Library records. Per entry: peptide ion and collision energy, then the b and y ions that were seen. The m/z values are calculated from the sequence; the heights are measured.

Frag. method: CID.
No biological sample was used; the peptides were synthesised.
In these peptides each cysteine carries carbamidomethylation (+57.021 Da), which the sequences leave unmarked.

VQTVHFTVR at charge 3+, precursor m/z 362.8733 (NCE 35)
ion at 137.597, 0.1 (y2 2+)
ion at 175.119, 1.1 (y1)
ion at 188.121, 0.1 (y3 2+)
ion at 228.134, 18.1 (b2)
ion at 261.655, 5.1 (y4 2+)
ion at 274.187, 3.0 (y2)
ion at 283.158, 6.4 (b5 2+)
ion at 329.182, 2.4 (b3)
ion at 330.185, 20.2 (y5 2+)
ion at 356.692, 45.4 (b6 2+)
ion at 375.235, 4.1 (y3)
ion at 379.719, 5.2 (y6 2+)
ion at 407.216, 0.1 (b7 2+)
ion at 430.243, 100.0 (y7 2+)
ion at 456.751, 0.6 (b8 2+)
ion at 494.272, 26.1 (y8 2+)
ion at 522.303, 8.6 (y4)
ion at 565.309, 1.5 (b5)
ion at 659.362, 2.7 (y5)
ion at 712.378, 0.1 (b6)
ion at 758.431, 0.2 (y6)
ion at 813.425, 0.2 (b7)

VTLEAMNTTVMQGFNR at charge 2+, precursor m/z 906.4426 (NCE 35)
ion at 289.162, 4.7 (y2)
ion at 314.207, 2.2 (b3)
ion at 436.230, 5.3 (y3)
ion at 443.250, 3.8 (b4)
ion at 493.252, 57.3 (y4)
ion at 514.287, 4.9 (b5)
ion at 527.261, 1.6 (y9 2+)
ion at 584.282, 1.4 (y10 2+)
ion at 621.310, 34.7 (y5)
ion at 645.328, 10.1 (b6)
ion at 685.321, 1.1 (y12 2+)
ion at 749.842, 5.4 (y13 2+)
ion at 752.351, 100.0 (y6)
ion at 759.371, 11.1 (b7)
ion at 806.385, 14.1 (y14 2+)
ion at 851.419, 25.5 (y7)
ion at 856.908, 3.2 (y15 2+)
ion at 860.418, 15.3 (b8)
ion at 952.467, 29.4 (y8)
ion at 961.466, 6.6 (b9)
ion at 1053.515, 19.8 (y9)
ion at 1060.534, 29.8 (b10)
ion at 1167.557, 29.7 (y10)
ion at 1191.575, 12.5 (b11)
ion at 1298.598, 19.8 (y11)
ion at 1319.633, 21.5 (b12)
ion at 1369.635, 10.9 (y12)
ion at 1376.655, 5.1 (b13)
ion at 1498.678, 2.4 (y13)
ion at 1523.723, 6.9 (b14)
ion at 1611.762, 0.6 (y14)
ion at 1637.766, 3.3 (b15)

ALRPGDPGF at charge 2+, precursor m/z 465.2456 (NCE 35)
ion at 166.086, 10.9 (y1)
ion at 185.128, 1.9 (b2)
ion at 223.108, 4.2 (y2)
ion at 248.156, 0.1 (b5 2+)
ion at 320.160, 89.3 (y3)
ion at 341.230, 39.1 (b3)
ion at 354.195, 1.5 (b7 2+)
ion at 373.185, 1.2 (y7 2+)
ion at 382.706, 13.6 (b8 2+)
ion at 435.187, 3.0 (y4)
ion at 438.282, 0.9 (b4)
ion at 492.209, 0.1 (y5)
ion at 495.304, 1.9 (b5)
ion at 589.262, 35.2 (y6)
ion at 610.331, 100.0 (b6)
ion at 707.383, 3.4 (b7)
ion at 745.363, 11.0 (y7)
ion at 764.405, 19.6 (b8)
ion at 858.447, 0.2 (y8)

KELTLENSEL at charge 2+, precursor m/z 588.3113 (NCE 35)
ion at 258.145, 4.3 (b2)
ion at 261.145, 4.9 (y2)
ion at 293.184, 0.8 (b5 2+)
ion at 348.177, 7.9 (y3)
ion at 371.229, 27.6 (b3)
ion at 414.727, 3.3 (b7 2+)
ion at 458.243, 8.4 (b8 2+)
ion at 462.219, 12.3 (y4)
ion at 472.277, 20.4 (b4)
ion at 522.764, 100.0 (b9 2+)
ion at 704.346, 12.7 (y6)
ion at 714.403, 30.0 (b6)
ion at 805.394, 19.0 (y7)
ion at 828.446, 16.4 (b7)
ion at 915.478, 21.9 (b8)
ion at 918.478, 5.5 (y8)
ion at 1044.521, 42.5 (b9)

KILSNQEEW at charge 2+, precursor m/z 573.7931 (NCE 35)
ion at 205.097, 34.8 (y1)
ion at 242.186, 6.6 (b2)
ion at 334.140, 7.2 (y2)
ion at 355.270, 24.3 (b3)
ion at 407.227, 5.2 (b7 2+)
ion at 442.302, 13.2 (b4)
ion at 463.182, 22.2 (y3)
ion at 556.345, 100.0 (b5)
ion at 591.241, 4.4 (y4)
ion at 684.404, 10.6 (b6)
ion at 705.284, 8.9 (y5)
ion at 792.316, 25.8 (y6)
ion at 813.446, 28.5 (b7)
ion at 905.400, 10.7 (y7)
ion at 942.489, 61.0 (b8)
ion at 1018.484, 3.5 (y8)

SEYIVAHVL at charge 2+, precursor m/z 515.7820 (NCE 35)
ion at 217.082, 47.3 (b2)
ion at 220.137, 1.3 (y4 2+)
ion at 231.170, 10.1 (y2)
ion at 326.213, 1.2 (y6 2+)
ion at 368.229, 27.2 (y3)
ion at 380.145, 40.6 (b3)
ion at 407.745, 19.7 (y7 2+)
ion at 439.266, 46.0 (y4)
ion at 450.235, 65.5 (b8 2+)
ion at 472.266, 7.5 (y8 2+)
ion at 493.229, 88.4 (b4)
ion at 538.335, 80.2 (y5)
ion at 592.298, 22.1 (b5)
ion at 651.419, 47.9 (y6)
ion at 663.335, 13.5 (b6)
ion at 800.394, 23.9 (b7)
ion at 814.482, 100.0 (y7)
ion at 899.462, 32.1 (b8)
ion at 943.525, 0.1 (y8)

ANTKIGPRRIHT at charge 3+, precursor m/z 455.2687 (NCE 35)
ion at 129.066, 0.2 (y2 2+)
ion at 186.087, 5.6 (b2)
ion at 208.119, 0.1 (b4 2+)
ion at 257.124, 0.3 (y2)
ion at 264.661, 0.1 (b5 2+)
ion at 287.135, 2.3 (b3)
ion at 341.698, 0.2 (b7 2+)
ion at 341.709, 0.2 (y5 2+)
ion at 370.208, 0.7 (y3)
ion at 390.235, 0.8 (y6 2+)
ion at 415.230, 1.5 (b4)
ion at 418.746, 9.2 (y7 2+)
ion at 419.748, 4.9 (b8 2+)
ion at 475.288, 25.4 (y8 2+)
ion at 497.799, 1.3 (b9 2+)
ion at 528.314, 1.4 (b5)
ion at 539.336, 29.2 (y9 2+)
ion at 554.341, 1.0 (b10 2+)
ion at 585.336, 0.3 (b6)
ion at 589.859, 100.0 (y10 2+)
ion at 622.870, 9.7 (b11 2+)
ion at 646.881, 9.3 (y11 2+)
ion at 682.388, 0.2 (b7)
ion at 682.411, 0.2 (y5)

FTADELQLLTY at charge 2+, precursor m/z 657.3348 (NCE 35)
ion at 249.123, 6.1 (b2)
ion at 283.129, 100.0 (y2)
ion at 320.160, 7.5 (b3)
ion at 396.213, 19.6 (y3)
ion at 435.187, 4.4 (b4)
ion at 509.297, 61.0 (y4)
ion at 564.230, 32.8 (b5)
ion at 637.356, 65.7 (y5)
ion at 677.314, 39.9 (b6)
ion at 750.440, 26.6 (y6)
ion at 805.373, 38.6 (b7)
ion at 879.482, 2.5 (y7)
ion at 918.457, 19.4 (b8)
ion at 994.509, 1.3 (y8)
ion at 1031.541, 40.2 (b9)
ion at 1065.546, 0.7 (y9)
ion at 1132.589, 9.2 (b10)
ion at 1166.594, 0.1 (y10)

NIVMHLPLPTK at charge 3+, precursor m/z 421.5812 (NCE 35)
ion at 147.113, 0.2 (y1)
ion at 173.110, 0.3 (y3 2+)
ion at 228.134, 15.4 (b2)
ion at 278.179, 2.0 (y5 2+)
ion at 298.155, 0.5 (b5 2+)
ion at 327.203, 2.1 (b3)
ion at 334.721, 1.2 (y6 2+)
ion at 345.213, 2.5 (y3)
ion at 354.697, 3.0 (b6 2+)
ion at 403.223, 3.3 (b7 2+)
ion at 403.250, 3.3 (y7 2+)
ion at 458.243, 0.4 (b4)
ion at 458.297, 0.4 (y4)
ion at 459.765, 0.6 (b8 2+)
ion at 468.770, 7.9 (y8 2+)
ion at 508.292, 0.1 (b9 2+)
ion at 518.305, 100.0 (y9 2+)
ion at 555.350, 5.4 (y5)
ion at 558.815, 0.2 (b10 2+)
ion at 574.847, 4.4 (y10 2+)
ion at 595.302, 1.3 (b5)
ion at 668.434, 0.6 (y6)
ion at 708.386, 0.6 (b6)
ion at 805.439, 0.2 (b7)
ion at 805.493, 0.2 (y7)
ion at 918.523, 0.1 (b8)

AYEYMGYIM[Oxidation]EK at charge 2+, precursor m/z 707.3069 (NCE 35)
ion at 235.108, 11.5 (b2)
ion at 276.155, 2.6 (y2)
ion at 364.150, 12.6 (b3)
ion at 423.191, 28.0 (y3)
ion at 444.204, 1.8 (y7 2+)
ion at 525.735, 0.7 (y8 2+)
ion at 527.214, 18.5 (b4)
ion at 536.275, 28.4 (y4)
ion at 590.257, 13.3 (y9 2+)
ion at 658.254, 43.5 (b5)
ion at 671.788, 5.2 (y10 2+)
ion at 699.338, 19.9 (y5)
ion at 715.276, 4.4 (b6)
ion at 756.360, 100.0 (y6)
ion at 878.339, 20.9 (b7)
ion at 887.400, 43.9 (y7)
ion at 991.423, 25.0 (b8)
ion at 1050.464, 52.1 (y8)
ion at 1138.458, 7.3 (b9)
ion at 1179.506, 23.9 (y9)
ion at 1267.501, 4.9 (b10)
ion at 1342.569, 0.1 (y10)

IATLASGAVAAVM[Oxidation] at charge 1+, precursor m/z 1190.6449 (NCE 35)
ion at 336.159, 0.2 (y3)
ion at 399.260, 0.5 (b4)
ion at 407.196, 1.0 (y4)
ion at 470.297, 1.1 (b5)
ion at 506.264, 3.7 (y5)
ion at 557.329, 0.4 (b6)
ion at 577.301, 2.0 (y6)
ion at 614.351, 1.0 (b7)
ion at 634.323, 3.5 (y7)
ion at 685.388, 8.0 (b8)
ion at 721.355, 8.9 (y8)
ion at 784.456, 29.8 (b9)
ion at 792.392, 7.9 (y9)
ion at 855.493, 42.7 (b10)
ion at 905.476, 2.0 (y10)
ion at 926.531, 75.4 (b11)
ion at 1006.524, 5.2 (y11)
ion at 1025.599, 100.0 (b12)
ion at 1077.561, 0.2 (y12)